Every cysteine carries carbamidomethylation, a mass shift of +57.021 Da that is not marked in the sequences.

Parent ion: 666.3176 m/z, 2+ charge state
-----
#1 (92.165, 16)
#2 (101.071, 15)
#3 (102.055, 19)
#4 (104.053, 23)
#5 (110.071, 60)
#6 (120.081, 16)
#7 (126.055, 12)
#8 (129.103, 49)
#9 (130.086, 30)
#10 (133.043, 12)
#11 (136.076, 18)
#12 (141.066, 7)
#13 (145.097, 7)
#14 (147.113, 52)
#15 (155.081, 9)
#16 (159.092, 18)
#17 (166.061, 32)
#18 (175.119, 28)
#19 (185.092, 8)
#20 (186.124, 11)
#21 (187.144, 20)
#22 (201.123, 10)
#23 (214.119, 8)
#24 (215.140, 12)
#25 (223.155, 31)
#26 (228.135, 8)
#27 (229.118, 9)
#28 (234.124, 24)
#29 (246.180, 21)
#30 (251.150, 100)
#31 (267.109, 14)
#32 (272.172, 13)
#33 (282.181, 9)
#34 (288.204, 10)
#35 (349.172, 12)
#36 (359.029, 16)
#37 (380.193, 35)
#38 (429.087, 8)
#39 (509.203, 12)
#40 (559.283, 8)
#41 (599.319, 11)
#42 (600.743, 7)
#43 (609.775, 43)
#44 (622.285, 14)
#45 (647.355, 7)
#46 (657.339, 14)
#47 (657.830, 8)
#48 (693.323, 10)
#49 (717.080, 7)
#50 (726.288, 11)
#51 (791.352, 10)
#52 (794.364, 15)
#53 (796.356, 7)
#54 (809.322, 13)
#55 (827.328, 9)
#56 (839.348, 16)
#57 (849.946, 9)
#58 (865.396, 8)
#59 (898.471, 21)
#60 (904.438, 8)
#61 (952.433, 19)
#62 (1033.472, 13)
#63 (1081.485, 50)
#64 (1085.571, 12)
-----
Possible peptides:
1) LHEICCSWVK (confidence 0.99)
Modified residues: only the fixed ones
Formula: C58H90N16O16S2
Error: +3.3 ppm
Cleavages seen: 6 of 9
From protein: Protein phosphatase 1E (Ppm1e, Q80TL0)
Position in protein: 206-215
Taxon: Mus musculus
Annotation:
-----
#1 (92.165, 16) = unknown
#2 (101.071, 15) = unknown
#3 (102.055, 19) = immonium E
#4 (104.053, 23) = unknown
#5 (110.071, 60) = immonium H
#6 (120.081, 16) = unknown
#7 (126.055, 12) = unknown
#8 (129.103, 49) = y(1)-H2O
#9 (130.086, 30) = y(1)-NH3
#10 (133.043, 12) = immonium C(cam)
#11 (136.076, 18) = unknown
#12 (141.066, 7) = unknown
#13 (145.097, 7) = unknown
#14 (147.113, 52) = y(1)
#15 (155.081, 9) = unknown
#16 (159.092, 18) = immonium W
#17 (166.061, 32) = unknown
#18 (175.119, 28) = unknown
#19 (185.092, 8) = unknown
#20 (186.124, 11) = unknown
#21 (187.144, 20) = unknown
#22 (201.123, 10) = unknown
#23 (214.119, 8) = unknown
#24 (215.140, 12) = unknown
#25 (223.155, 31) = a(2)
#26 (228.135, 8) = unknown
#27 (229.118, 9) = unknown
#28 (234.124, 24) = unknown
#29 (246.180, 21) = y(2)
#30 (251.150, 100) = b(2)
#31 (267.109, 14) = internal-HE
#32 (272.172, 13) = unknown
#33 (282.181, 9) = unknown
#34 (288.204, 10) = unknown
#35 (349.172, 12) = unknown
#36 (359.029, 16) = unknown
#37 (380.193, 35) = b(3)
#38 (429.087, 8) = unknown
#39 (509.203, 12) = unknown
#40 (559.283, 8) = unknown
#41 (599.319, 11) = unknown
#42 (600.743, 7) = unknown
#43 (609.775, 43) = y(9)^2
#44 (622.285, 14) = unknown
#45 (647.355, 7) = unknown
#46 (657.339, 14) = unknown
#47 (657.830, 8) = unknown
#48 (693.323, 10) = unknown
#49 (717.080, 7) = unknown
#50 (726.288, 11) = unknown
#51 (791.352, 10) = unknown
#52 (794.364, 15) = unknown
#53 (796.356, 7) = unknown
#54 (809.322, 13) = unknown
#55 (827.328, 9) = unknown
#56 (839.348, 16) = y(6)
#57 (849.946, 9) = unknown
#58 (865.396, 8) = unknown
#59 (898.471, 21) = unknown
#60 (904.438, 8) = unknown
#61 (952.433, 19) = y(7)
#62 (1033.472, 13) = unknown
#63 (1081.485, 50) = y(8)
#64 (1085.571, 12) = unknown
-----
Further peaks fit a co-eluting peptide: HLDACETMGNATAICSDK [z=3] - y(3) 349.172, y(4) 509.203, y(5) 622.285, y(6) 693.323, b(6) 726.288

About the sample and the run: Sample species: Mus musculus. Experimental condition: material: brain tryptic digest; dose: 100 ng peptide injected. The digesting enzyme was trypsin. Which instrument and fragmentation? Q Exactive and HCD.